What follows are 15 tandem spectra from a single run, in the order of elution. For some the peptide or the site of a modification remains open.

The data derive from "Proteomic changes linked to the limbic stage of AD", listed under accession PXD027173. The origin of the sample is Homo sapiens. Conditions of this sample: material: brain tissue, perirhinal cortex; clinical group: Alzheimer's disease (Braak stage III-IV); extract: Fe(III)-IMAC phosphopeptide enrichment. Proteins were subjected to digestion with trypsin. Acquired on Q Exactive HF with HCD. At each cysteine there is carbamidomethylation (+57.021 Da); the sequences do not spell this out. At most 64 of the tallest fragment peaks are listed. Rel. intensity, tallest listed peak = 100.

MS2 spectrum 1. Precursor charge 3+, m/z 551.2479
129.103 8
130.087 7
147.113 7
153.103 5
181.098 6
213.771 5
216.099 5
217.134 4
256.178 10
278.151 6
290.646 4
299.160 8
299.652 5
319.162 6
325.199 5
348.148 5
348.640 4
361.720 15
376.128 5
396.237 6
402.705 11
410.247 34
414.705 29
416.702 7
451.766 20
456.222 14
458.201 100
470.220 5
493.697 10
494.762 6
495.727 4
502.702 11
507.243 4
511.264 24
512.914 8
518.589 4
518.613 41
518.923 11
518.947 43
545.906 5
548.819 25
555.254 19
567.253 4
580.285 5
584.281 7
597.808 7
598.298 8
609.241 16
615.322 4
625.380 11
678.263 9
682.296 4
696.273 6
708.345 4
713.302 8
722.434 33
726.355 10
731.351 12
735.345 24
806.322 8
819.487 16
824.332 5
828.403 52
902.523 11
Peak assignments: 129.103: y1-H2O, 130.087: y1-NH3, 147.113: y1, 256.178: b2, 299.652: b6-H3PO4^2+, 319.162: y3, 325.199: b3-H3PO4, 348.640: b6^2+, 396.237: b4-H3PO4, 414.705: y7^2+, 456.222: y4, 470.220: y8-NH3^2+, 511.264: b5-H3PO4, 518.589: prec-H3PO4^3+, 567.253: y5-NH3, 584.281: y5, 598.298: b6-H3PO4, 609.241: b5, 678.263: b6-H2O, 682.296: internal PFQHGD, 696.273: b6, 726.355: b7-H3PO4, 731.351: y6, 806.322: b7-H2O, 824.332: b7, 828.403: y7
ID: RVS[Phospho]ADSQPFQHGDK, very strong
Precursor mass error: +4.1 ppm
Order taken from the database: R1-V2, S3-D5, G12-D13

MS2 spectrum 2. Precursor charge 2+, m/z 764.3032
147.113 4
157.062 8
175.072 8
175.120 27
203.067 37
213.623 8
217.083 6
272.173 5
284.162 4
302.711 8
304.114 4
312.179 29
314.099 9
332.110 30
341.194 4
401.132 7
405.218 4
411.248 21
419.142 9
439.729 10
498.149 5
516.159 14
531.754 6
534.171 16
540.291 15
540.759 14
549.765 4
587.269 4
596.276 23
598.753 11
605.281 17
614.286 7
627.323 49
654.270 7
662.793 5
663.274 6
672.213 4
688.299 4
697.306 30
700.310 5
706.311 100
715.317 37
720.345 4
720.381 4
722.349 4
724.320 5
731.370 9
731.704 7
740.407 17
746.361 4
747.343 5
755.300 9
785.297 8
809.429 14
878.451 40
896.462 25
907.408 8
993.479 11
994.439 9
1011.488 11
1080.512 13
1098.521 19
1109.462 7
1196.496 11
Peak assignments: 175.072: a2, 175.120: y1, 203.067: b2, 217.083: internal ES, 304.114: a3, 312.179: y2, 314.099: b3-H2O, 332.110: b3, 401.132: b4-H2O, 405.218: y7-H3PO4^2+, 411.248: y3, 419.142: b4, 516.159: b5-H2O, 534.171: b5, 540.291: y4, 549.765: y10-H3PO4^2+, 598.753: y10^2+, 614.286: y11-H3PO4^2+, 627.323: y5, 654.270: y11-H2O^2+, 663.274: y11^2+, 715.317: prec-H3PO4^2+, 740.407: y6, 755.300: prec-H2O^2+, 809.429: y7-H3PO4, 896.462: y8-H3PO4, 907.408: y7, 994.439: y8, 1011.488: y9-H3PO4, 1098.521: y10-H3PO4, 1109.462: y9, 1196.496: y10
ID: SDESDSS[Phospho]LSEVHR, very strong
Precursor mass error: +2.1 ppm
Order taken from the database: S1-D2

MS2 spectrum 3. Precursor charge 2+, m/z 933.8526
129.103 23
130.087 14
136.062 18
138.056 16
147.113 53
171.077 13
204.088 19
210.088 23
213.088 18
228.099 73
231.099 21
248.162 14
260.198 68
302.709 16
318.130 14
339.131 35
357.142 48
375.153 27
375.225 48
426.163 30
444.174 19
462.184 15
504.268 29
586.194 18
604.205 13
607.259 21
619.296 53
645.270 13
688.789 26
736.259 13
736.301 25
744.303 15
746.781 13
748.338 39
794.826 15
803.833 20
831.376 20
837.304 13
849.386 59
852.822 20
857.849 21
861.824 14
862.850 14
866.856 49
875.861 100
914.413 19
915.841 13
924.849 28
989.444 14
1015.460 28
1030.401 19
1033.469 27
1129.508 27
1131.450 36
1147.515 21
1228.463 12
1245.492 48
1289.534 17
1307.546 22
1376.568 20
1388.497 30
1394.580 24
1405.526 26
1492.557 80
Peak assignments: 129.103: y1-H2O, 130.087: y1-NH3, 147.113: y1, 213.088: internal TE-H2O, 228.099: b3-H2O, 231.099: internal TE, 260.198: y2, 318.130: internal STE, 357.142: b4-H2O, 375.153: b4, 375.225: y3, 444.174: b5-H2O, 462.184: b5, 504.268: y4, 604.205: b6-H2O, 619.296: y5, 736.259: b7, 746.781: y12^2+, 748.338: y6, 831.376: y7-H2O, 837.304: b8, 849.386: y7, 852.822: y14-H2O^2+, 861.824: y14^2+, 924.849: prec-H2O^2+, 1030.401: y8, 1033.469: y9-H3PO4, 1131.450: y9, 1147.515: y10-H3PO4, 1228.463: y10-NH3, 1245.492: y10, 1307.546: y11-H3PO4, 1388.497: y11-NH3, 1394.580: y12-H3PO4, 1405.526: y11, 1492.557: y12
ID: GSTESCNTT[Phospho]TEDEDLK, moderate; GSTESCNTTT[Phospho]EDEDLK, very weak

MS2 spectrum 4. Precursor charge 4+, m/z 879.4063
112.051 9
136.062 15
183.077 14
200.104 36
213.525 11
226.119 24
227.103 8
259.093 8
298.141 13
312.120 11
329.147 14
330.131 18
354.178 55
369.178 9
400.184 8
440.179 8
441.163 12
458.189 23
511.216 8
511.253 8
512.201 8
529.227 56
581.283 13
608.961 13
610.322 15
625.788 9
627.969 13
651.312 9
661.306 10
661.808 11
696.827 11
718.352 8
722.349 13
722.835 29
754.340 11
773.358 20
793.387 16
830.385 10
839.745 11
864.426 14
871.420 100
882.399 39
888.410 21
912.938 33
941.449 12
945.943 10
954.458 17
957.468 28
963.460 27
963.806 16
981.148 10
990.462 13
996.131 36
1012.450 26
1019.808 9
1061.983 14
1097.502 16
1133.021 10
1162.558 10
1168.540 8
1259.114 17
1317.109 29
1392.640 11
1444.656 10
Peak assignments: 183.077: b2-NH3, 200.104: b2, 226.119: internal PQ, 227.103: internal PE, 259.093: internal EE, 298.141: internal EAP, 312.120: b3-NH3, 329.147: b3, 330.131: internal EEA, 354.178: internal PQQ, 369.178: internal PEAA, 440.179: b4-H2O, 441.163: b4-NH3, 458.189: b4, 511.216: b5-H2O, 511.253: internal PEAAAA, 512.201: b5-NH3, 529.227: b5, 581.283: y17^3+, 651.312: internal PQQPEA, 722.835: y14^2+, 754.340: b7, 773.358: y15^2+, 871.420: y17^2+, 882.399: b8, 888.410: y8, 912.938: y18-H3PO4^2+, 963.460: y19-H3PO4^2+, 996.131: y29^3+, 1012.450: y19^2+, 1019.808: y30^3+, 1061.983: y20^2+, 1097.502: y21^2+, 1133.021: y22^2+, 1168.540: y23^2+, 1317.109: y26^2+, 1392.640: b14, 1444.656: y14
ID: AQEEAPQQPEAAAAVTT[Phospho]PVTPAGHGHPEANSNEK, strong
Precursor mass error: +4.6 ppm
Order taken from the database: A1-Q2, P6-Q7, P9-A11, T16-T17, P18-V19, P21-H26, P27-K34

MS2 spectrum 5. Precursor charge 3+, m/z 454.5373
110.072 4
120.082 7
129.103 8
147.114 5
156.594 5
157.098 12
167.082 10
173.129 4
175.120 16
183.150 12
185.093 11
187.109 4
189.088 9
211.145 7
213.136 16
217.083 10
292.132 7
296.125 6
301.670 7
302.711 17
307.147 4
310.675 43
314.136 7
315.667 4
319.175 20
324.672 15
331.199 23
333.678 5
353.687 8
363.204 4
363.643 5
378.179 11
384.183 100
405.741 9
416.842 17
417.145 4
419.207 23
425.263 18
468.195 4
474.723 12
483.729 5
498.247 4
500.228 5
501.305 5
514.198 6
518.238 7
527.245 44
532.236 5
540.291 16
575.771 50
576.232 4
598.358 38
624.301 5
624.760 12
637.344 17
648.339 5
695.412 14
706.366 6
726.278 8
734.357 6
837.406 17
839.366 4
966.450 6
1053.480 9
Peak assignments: 110.072: immonium H, 156.594: y2^2+, 157.098: internal PS-CO, 167.082: internal PS-H2O, 175.120: y1, 183.150: a2, 185.093: internal PS, 189.088: internal SE-CO, 211.145: b2, 213.136: y3^2+, 217.083: internal SE, 296.125: internal PSE-H2O, 314.136: internal PSE, 319.175: y5^2+, 353.687: y6-H3PO4^2+, 416.842: y10^3+, 419.207: y7-H3PO4^2+, 425.263: y3, 468.195: y7^2+, 483.729: y8-H3PO4^2+, 527.245: y9-H3PO4^2+, 540.291: y4, 575.771: y10-H3PO4^2+, 576.232: y9^2+, 624.760: y10^2+, 637.344: y5, 706.366: y6-H3PO4, 837.406: y7-H3PO4, 839.366: b8-H3PO4, 966.450: y8-H3PO4, 1053.480: y9-H3PO4
ID: LPSEMS[Phospho]PDLHR, very strong
Precursor mass error: +4.0 ppm
Order taken from the database: S3-E4, M5-S6

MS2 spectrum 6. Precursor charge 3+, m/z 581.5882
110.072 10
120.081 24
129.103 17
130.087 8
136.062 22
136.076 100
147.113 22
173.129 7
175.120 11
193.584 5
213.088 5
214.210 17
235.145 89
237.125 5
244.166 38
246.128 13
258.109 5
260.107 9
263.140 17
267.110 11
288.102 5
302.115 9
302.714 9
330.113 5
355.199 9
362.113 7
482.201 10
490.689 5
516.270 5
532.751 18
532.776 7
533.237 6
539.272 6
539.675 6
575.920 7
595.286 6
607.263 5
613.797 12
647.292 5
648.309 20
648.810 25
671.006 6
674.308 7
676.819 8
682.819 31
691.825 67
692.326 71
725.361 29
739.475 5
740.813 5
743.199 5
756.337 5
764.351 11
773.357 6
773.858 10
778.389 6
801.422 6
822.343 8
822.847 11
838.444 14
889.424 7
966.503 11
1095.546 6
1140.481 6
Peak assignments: 110.072: immonium H, 129.103: y1-H2O, 130.087: y1-NH3, 136.076: immonium Y, 147.113: y1, 235.145: a2, 244.166: y2, 258.109: internal EQ, 263.140: b2, 267.110: internal HE, 355.199: y3-H2O, 482.201: internal SQHE, 539.272: y9-H2O^2+, 613.797: y10^2+, 648.309: y11-H3PO4^2+, 648.810: y11-H3PO4^2+ isotope, 691.825: y12-H3PO4^2+, 692.326: y12-H3PO4^2+ isotope, 725.361: y6, 740.813: y12^2+, 773.357: y13-H3PO4^2+, 773.858: y13-H3PO4^2+ isotope, 822.343: y13^2+, 822.847: y13^2+ isotope, 838.444: y7, 966.503: y8, 1095.546: y9
ID: VYSS[Phospho]MEQLSQHEPK, strong; VYS[Phospho]SMEQLSQHEPK, very weak
Precursor mass error: +2.6 ppm
Order taken from the database: S3-S4, S9-E12

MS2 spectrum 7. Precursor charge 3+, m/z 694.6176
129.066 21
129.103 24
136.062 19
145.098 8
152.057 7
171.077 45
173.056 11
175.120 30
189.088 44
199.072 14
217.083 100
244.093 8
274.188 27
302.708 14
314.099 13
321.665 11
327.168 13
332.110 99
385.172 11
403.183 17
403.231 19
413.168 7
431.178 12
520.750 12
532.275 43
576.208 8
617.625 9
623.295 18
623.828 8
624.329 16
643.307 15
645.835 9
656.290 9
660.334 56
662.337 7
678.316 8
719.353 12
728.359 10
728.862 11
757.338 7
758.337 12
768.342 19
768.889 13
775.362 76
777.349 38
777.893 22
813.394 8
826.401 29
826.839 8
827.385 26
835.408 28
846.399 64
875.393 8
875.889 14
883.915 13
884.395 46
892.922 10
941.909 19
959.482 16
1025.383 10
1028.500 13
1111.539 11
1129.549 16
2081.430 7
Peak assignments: 175.120: y1, 189.088: a2, 199.072: b2-H2O, 217.083: b2, 244.093: internal DQ, 274.188: y2, 314.099: b3-H2O, 321.665: y5-H2O^2+, 332.110: b3, 403.183: a4, 403.231: y3, 413.168: b4-H2O, 431.178: b4, 532.275: y4, 643.307: y5-NH3, 660.334: y5, 678.316: y11^2+, 757.338: b7-H3PO4, 758.337: y6-NH3, 775.362: y6, 777.349: y13-H3PO4^2+, 846.399: y7, 884.395: y15-H3PO4^2+, 941.909: y16-H3PO4^2+, 959.482: y8, 1025.383: b9-H3PO4, 1028.500: y9-H3PO4, 1129.549: y10-H3PO4
ID: TDDVS[Phospho]EKTS[Phospho]LADQEEVR, strong; TDDVS[Phospho]EKT[Phospho]SLADQEEVR, very weak
Precursor mass error: +3.4 ppm
Order taken from the database: T1-D2, S5-E6, K7-S9

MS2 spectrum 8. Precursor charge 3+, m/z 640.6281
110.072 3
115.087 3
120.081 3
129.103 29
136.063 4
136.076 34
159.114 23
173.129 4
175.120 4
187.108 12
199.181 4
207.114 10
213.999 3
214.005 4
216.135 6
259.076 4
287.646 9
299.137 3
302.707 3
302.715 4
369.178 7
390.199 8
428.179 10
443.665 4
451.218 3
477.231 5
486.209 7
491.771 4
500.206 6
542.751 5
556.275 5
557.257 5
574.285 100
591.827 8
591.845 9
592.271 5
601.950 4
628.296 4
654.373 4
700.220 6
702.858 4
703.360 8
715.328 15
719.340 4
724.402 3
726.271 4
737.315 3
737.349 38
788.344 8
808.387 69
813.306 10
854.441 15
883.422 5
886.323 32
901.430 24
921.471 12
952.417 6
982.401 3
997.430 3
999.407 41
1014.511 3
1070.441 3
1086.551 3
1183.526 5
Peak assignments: 129.103: y1-H2O, 136.076: immonium Y, 159.114: a2, 187.108: b2, 216.135: internal SK, 287.646: y5^2+, 299.137: internal PSN, 369.178: y6^2+, 390.199: y3, 428.179: internal PSNE, 443.665: b8^2+, 451.218: b9-H3PO4^2+, 477.231: y4, 500.206: b9^2+, 556.275: y5-H2O, 557.257: y5-NH3, 574.285: y5, 592.271: b11^2+, 719.340: y6-H2O, 737.349: y6, 788.344: b8-H3PO4, 808.387: y7, 886.323: b8, 901.430: b9-H3PO4, 921.471: y8, 999.407: b9, 1014.511: b10-H3PO4, 1183.526: b11
ID: SVSKS[Phospho]DSDLIAYPSNEK, very weak; SVS[Phospho]KSDSDLIAYPSNEK, very weak; SVSKSDS[Phospho]DLIAYPSNEK, very weak

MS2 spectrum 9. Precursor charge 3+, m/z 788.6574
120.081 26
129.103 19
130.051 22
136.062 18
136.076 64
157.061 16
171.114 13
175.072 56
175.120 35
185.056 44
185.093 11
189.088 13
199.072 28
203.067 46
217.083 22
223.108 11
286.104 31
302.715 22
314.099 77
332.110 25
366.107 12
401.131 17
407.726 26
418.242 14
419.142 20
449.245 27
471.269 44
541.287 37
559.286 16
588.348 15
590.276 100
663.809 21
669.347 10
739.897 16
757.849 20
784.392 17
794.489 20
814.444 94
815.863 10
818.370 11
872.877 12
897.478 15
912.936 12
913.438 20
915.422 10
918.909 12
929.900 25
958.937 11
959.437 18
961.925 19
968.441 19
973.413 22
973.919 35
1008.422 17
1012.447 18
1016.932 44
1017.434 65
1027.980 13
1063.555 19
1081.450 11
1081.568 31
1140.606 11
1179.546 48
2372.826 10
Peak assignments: 120.081: immonium F, 171.114: internal GI, 175.072: a2, 175.120: y1, 185.056: b2-H2O, 185.093: internal PS, 189.088: internal TS, 199.072: internal SE-H2O, 203.067: b2, 217.083: internal SE, 314.099: b3-H2O, 332.110: b3, 366.107: internal PST[Phospho], 401.131: b4-H2O, 407.726: y7^2+, 418.242: y3, 419.142: b4, 449.245: y8-H3PO4^2+, 541.287: y10-H3PO4^2+, 588.348: y5, 590.276: y10^2+, 663.809: y11^2+, 757.849: y13^2+, 814.444: y7, 872.877: y15^2+, 897.478: y8-H3PO4, 929.900: y16^2+, 973.413: y17^2+, 973.919: y17^2+ isotope, 1008.422: y18-NH3^2+, 1016.932: y18^2+, 1017.434: y18^2+ isotope, 1081.450: y19^2+, 1081.568: y10-H3PO4, 1179.546: y10
ID: DSESSNDDTSFPST[Phospho]PEGIKDR, very strong
Precursor mass error: +2.8 ppm
Order taken from the database: D1-S2, T9-S10, P12-T14, P15-E16, G17-I18, K19-D20

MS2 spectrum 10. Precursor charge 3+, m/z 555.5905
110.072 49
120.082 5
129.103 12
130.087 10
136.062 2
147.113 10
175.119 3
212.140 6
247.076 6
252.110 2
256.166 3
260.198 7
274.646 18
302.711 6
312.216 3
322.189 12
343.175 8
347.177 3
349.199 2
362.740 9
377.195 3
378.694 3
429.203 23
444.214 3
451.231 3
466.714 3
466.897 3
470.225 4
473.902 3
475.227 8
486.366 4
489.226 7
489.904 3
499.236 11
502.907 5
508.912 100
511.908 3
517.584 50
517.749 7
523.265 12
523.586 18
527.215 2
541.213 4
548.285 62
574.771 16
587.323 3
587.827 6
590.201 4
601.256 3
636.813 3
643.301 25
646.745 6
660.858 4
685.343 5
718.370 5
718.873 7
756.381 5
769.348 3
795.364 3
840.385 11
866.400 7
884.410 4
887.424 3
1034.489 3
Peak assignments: 110.072: immonium H, 120.082: immonium F, 129.103: y1-H2O, 130.087: y1-NH3, 147.113: y1, 247.076: b2, 260.198: y2, 312.216: y5^2+, 362.740: y6^2+, 486.366: y4, 511.908: y12^3+, 541.213: b9-H3PO4^2+, 587.323: y10-H3PO4^2+, 590.201: b9^2+, 646.745: b10^2+, 660.858: y11-H3PO4^2+, 718.370: y12-H3PO4^2+, 718.873: y12-H3PO4^2+ isotope
ID: MDFHS[Phospho]QDTHLILK, strong; MDFHSQDT[Phospho]HLILK, very weak
Precursor mass error: +4.0 ppm
Order taken from the database: F3-D7

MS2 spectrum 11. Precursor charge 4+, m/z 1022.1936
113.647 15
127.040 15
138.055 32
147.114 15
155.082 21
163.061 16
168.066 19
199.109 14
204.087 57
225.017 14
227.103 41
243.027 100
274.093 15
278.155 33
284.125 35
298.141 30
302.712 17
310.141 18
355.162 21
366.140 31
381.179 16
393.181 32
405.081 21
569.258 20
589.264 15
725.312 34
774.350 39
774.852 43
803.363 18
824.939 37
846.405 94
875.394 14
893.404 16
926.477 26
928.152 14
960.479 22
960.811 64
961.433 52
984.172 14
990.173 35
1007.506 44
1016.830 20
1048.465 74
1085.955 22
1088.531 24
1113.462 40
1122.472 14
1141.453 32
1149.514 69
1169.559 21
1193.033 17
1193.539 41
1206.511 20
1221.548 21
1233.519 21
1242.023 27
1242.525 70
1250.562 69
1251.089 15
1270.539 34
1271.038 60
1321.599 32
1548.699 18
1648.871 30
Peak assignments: 147.114: y1, 199.109: a2, 227.103: b2, 278.155: y2, 284.125: internal GPE, 298.141: b3, 355.162: internal AGPE, 393.181: y3, 569.258: internal PQDLD, 589.264: b6-NH3, 774.350: y14^2+, 774.852: y14^2+ isotope, 846.405: y7, 875.394: b10-NH3, 893.404: y17-H2O^2+, 961.433: y8, 1048.465: y9, 1149.514: y10, 1250.562: y11, 1321.599: y12, 1548.699: y29-H3PO4^2+
ID: EPAPPNGSAAEPPTEAAS[Phospho]REENQAGPEATTSDPQDLDMK, weak; EPAPPNGSAAEPPT[Phospho]EAASREENQAGPEATTSDPQDLDMK, very weak; EPAPPNGS[Phospho]AAEPPTEAASREENQAGPEATTSDPQDLDMK, very weak

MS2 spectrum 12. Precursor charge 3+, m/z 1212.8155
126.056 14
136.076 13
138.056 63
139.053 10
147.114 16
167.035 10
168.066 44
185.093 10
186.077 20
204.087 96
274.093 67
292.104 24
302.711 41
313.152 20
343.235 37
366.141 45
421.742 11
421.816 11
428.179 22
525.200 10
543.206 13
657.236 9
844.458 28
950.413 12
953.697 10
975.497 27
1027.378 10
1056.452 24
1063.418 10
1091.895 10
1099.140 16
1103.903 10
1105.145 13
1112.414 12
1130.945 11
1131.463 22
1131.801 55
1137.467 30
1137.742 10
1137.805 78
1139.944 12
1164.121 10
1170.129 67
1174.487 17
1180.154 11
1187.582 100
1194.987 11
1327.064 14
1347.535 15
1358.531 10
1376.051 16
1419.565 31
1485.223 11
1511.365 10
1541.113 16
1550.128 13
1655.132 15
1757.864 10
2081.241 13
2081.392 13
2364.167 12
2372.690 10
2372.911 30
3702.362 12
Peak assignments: 147.114: y1, 313.152: b4, 343.235: y3, 428.179: internal PSQD, 543.206: internal PSQDD, 844.458: y7, 950.413: y16^2+, 975.497: y8, 1056.452: y18^2+, 1130.945: y19-H2O^2+, 1139.944: y19^2+, 1170.129: y31^3+, 1180.154: prec-H3PO4^3+, 1187.582: y10, 1358.531: b14, 1541.113: y27^2+
ID: GAPSQDDESGGIEDS[Phospho]PDRGACST[Phospho]PDMPQFEPVK, weak; GAPSQDDESGGIEDS[Phospho]PDRGACS[Phospho]TPDMPQFEPVK, very weak

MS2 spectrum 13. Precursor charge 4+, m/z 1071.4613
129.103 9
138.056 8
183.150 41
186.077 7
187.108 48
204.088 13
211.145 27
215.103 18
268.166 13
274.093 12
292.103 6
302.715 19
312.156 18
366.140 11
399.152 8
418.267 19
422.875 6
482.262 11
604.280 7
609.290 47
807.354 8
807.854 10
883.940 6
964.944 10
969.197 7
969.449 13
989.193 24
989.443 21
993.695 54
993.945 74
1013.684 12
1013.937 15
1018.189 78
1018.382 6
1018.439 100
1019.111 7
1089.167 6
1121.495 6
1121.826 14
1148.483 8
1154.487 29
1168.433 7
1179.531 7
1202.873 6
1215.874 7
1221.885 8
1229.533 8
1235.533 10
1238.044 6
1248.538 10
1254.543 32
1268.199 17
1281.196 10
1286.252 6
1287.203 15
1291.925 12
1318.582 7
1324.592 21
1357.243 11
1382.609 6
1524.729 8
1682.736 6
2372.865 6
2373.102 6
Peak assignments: 129.103: y1-H2O, 187.108: a2, 215.103: b2, 312.156: b3, 418.267: y4, 482.262: b5, 883.940: y16^2+, 1179.531: y21-H3PO4^2+, 1382.609: y25-H3PO4^2+, 1524.729: y14
ID: DVPLGPEDPKEEDGSFDYS[Phospho]DEDNKPLQGSQTS[Phospho]LDGTIK, very weak; DVPLGPEDPKEEDGSFDYS[Phospho]DEDNKPLQGSQT[Phospho]SLDGTIK, very weak; DVPLGPEDPKEEDGSFDYS[Phospho]DEDNKPLQGS[Phospho]QTSLDGTIK, very weak

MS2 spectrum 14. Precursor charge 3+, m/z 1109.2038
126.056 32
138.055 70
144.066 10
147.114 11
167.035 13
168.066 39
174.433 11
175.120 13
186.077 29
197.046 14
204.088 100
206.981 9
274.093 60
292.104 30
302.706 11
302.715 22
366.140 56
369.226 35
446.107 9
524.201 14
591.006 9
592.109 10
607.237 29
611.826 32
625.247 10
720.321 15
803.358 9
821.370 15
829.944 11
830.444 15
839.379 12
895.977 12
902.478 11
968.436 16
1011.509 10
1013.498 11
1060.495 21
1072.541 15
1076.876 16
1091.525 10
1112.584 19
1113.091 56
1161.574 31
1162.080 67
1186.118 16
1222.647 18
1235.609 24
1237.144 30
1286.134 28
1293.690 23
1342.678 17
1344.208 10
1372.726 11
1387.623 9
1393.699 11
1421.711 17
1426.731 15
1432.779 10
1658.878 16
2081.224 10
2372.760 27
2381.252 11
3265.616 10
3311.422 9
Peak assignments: 175.120: y1, 369.226: y3, 524.201: b5-H2O, 611.826: y10^2+, 625.247: b6-H2O, 829.944: y14^2+, 830.444: y14^2+ isotope, 839.379: b8-H2O, 1013.498: y17^2+, 1112.584: y20-H3PO4^2+, 1161.574: y20^2+, 1162.080: y20^2+ isotope, 1186.118: y21-H3PO4^2+, 1222.647: y10, 1387.623: b13, 1432.779: y12, 1658.878: y14
ID: EPEEGTLTFPAQSLS[Phospho]PEPLPQEEEKLPPR, moderate; EPEEGTLTFPAQS[Phospho]LSPEPLPQEEEKLPPR, very weak

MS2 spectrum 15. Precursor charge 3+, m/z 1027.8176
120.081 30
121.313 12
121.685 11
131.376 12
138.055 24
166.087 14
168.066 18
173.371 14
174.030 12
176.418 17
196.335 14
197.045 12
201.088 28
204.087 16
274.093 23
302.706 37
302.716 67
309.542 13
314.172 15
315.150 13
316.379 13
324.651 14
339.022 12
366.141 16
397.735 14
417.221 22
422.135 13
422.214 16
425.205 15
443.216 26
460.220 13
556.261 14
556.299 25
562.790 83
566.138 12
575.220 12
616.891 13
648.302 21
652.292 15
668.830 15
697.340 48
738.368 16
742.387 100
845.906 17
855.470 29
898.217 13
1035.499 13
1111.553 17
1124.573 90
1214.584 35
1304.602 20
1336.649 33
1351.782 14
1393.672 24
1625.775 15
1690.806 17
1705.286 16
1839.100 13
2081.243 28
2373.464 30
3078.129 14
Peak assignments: 201.088: b2, 314.172: b3, 417.221: y3, 425.205: b4-H2O, 443.216: b4, 556.261: internal PDTEL, 556.299: b5, 562.790: y10^2+, 668.830: y12^2+, 697.340: y13^2+, 742.387: y6, 845.906: y16^2+, 855.470: y7, 1111.553: b10, 1124.573: y10, 1214.584: y23-H3PO4^2+, 1336.649: y12, 1393.672: y13, 1690.806: y16
ID: EALELPDTELLS[Phospho]PEAGPDPGDLPLDNQR, strong
Precursor mass error: +2.7 ppm
Order taken from the database: E1-A2, P6-L10, L11-S12, P13-A15, P17-D18, P19-D21, P23-D25, N26-R28